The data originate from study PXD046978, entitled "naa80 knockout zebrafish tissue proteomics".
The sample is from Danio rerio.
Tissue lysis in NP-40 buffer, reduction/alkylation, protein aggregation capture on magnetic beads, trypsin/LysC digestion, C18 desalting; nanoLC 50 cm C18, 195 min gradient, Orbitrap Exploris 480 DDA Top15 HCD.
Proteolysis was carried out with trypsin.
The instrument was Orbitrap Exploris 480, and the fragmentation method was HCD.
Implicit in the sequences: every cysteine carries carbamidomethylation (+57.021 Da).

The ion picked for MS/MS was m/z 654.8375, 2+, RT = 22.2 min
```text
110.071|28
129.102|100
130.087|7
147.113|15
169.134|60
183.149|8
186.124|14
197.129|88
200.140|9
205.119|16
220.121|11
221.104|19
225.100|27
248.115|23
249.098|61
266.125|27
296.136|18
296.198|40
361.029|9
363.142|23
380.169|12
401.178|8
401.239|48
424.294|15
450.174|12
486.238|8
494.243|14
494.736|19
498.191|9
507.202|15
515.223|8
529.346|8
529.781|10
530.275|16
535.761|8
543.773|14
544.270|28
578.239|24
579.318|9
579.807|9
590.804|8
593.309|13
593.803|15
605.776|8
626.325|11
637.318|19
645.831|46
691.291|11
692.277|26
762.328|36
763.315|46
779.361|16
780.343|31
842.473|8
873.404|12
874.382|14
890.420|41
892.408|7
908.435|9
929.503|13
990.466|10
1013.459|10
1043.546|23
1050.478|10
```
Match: QHNSGANAKPVVS
Estimated probability: 0.99
Formula: C54H89N19O19; Calculated monoisotopic mass: 1307.6582 Da; Backbone bonds with an ion: 7 of 12; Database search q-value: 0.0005; Protein: Succinate--CoA ligase [ADP/GDP-forming] subunit alpha, mitochondrial (suclg1, Q66I58); Position in protein: 250-262; Taxon: Danio rerio; Observed mass: 1307.660 Da; Order taken from the database: G5-A8, P10-V11, V12-S13
What each peak is: 205.119 y2 +VS, 401.239 y4 +PV, 842.473 y9, 929.503 y10 +S, 1043.546 y11 +N, 590.804 y12 2+ +H, 266.125 b2 +QH, 380.169 b3 +N, 780.343 b8, 908.435 b9 +K, 248.115 b2-H2O, 249.098 b2-NH3, 363.142 b3-NH3, 450.174 b4-NH3, 578.239 b6-NH3, 691.291 b7-H2O, 692.277 b7-NH3, 762.328 b8-H2O, 763.315 b8-NH3, 890.420 b9-H2O, 494.243 b10-H2O 2+, 494.736 b10-NH3 2+, 543.773 b11-H2O 2+, 544.270 b11-NH3 2+, 593.309 b12-H2O 2+, 593.803 b12-NH3 2+, 645.831 precursor-H2O 2+, 169.134 int. PV-CO, 197.129 int. PV, 200.140 int. AK, 296.198 int. PVV, 424.294 int. KPVV, 110.071 Imm-H